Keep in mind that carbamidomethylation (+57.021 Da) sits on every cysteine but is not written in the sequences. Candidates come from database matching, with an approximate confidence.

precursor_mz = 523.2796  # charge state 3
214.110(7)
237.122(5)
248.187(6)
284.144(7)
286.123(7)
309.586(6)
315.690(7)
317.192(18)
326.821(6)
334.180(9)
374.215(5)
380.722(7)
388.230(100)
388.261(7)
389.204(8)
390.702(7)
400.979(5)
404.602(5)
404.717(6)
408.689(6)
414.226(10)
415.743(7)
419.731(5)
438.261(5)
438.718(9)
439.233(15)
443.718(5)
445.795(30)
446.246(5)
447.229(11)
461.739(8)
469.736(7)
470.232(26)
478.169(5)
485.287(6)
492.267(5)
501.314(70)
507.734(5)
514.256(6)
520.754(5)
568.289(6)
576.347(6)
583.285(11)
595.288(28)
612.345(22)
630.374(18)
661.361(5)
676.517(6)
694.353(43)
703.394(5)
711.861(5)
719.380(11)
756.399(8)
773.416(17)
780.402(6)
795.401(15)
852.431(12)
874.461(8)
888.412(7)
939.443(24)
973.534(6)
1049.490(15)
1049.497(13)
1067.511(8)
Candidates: {"SEIHQVTGSQIAAAR": "confident"}
Molecular formula: C65H110N22O23
Calculated mass: 1566.8114 Da
Share of listed intensity explained: 54%
Measured neutral mass: 1566.817 Da
Stretches of unproven order: S1-Q5, A13-R15
What each peak is:
  388.230 y4
  501.314 y5
  694.353 b6
  595.288 b5
  470.232 b9++
  939.443 b9
  612.345 y6-NH3
  317.192 y3
  773.416 y8
  795.401 b7
  1049.497 b10-H2O
  852.431 b8
  874.461 y9
  756.399 y8-NH3
  389.204 b7-H2O++
  1067.511 b10
  973.534 y10

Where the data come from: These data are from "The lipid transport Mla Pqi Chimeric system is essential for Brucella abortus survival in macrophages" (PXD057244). In terms of species, the sample is from Brucella abortus. Conditions of this sample: material: cell lysate; extract: Strep-tag affinity pull-down of MpcA (MagStrep XT beads). Cleaved with trypsin. Measurements were performed with timsTOF Pro as the instrument.